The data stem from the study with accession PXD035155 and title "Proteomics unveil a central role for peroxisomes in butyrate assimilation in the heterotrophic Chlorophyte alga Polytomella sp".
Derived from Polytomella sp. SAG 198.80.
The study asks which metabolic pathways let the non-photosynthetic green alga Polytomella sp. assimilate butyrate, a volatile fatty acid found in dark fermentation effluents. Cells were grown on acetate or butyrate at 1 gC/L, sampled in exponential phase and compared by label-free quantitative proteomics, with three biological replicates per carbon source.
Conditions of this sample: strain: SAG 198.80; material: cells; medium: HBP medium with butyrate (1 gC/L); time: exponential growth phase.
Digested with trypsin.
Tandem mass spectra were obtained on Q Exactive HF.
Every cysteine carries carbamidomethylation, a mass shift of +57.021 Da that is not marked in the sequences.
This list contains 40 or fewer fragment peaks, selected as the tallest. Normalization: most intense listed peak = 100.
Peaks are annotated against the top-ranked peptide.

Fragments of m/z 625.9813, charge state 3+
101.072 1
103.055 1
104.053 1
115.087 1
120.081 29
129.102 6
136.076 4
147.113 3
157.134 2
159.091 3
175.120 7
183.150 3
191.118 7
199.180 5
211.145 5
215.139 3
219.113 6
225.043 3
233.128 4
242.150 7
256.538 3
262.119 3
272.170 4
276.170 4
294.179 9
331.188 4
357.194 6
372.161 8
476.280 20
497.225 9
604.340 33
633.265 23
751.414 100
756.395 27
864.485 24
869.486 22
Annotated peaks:
175.120,y1 +R
276.170,y2 +T
476.280,y4 +SL
604.340,y5 +Q
751.414,y6 +F
864.485,y7 +L
372.161,b3-H2O
215.139,a2
262.119,internal FN
101.072,imm. Q
104.053,imm. M
120.081,imm. F
136.076,imm. Y
Call: ELM[+15.9949]TPYFNLFQSLTR (0.90)
Mods: oxidation on M3 | Elemental formula: C86H130N20O25S | Monoisotopic mass: 1874.9237 Da | Mass error: -0.9 ppm | Bond coverage: 6 of 14 | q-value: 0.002 | Measured neutral mass: 1874.922 Da | Order not shown by the fragments: E1-N8, S12-L13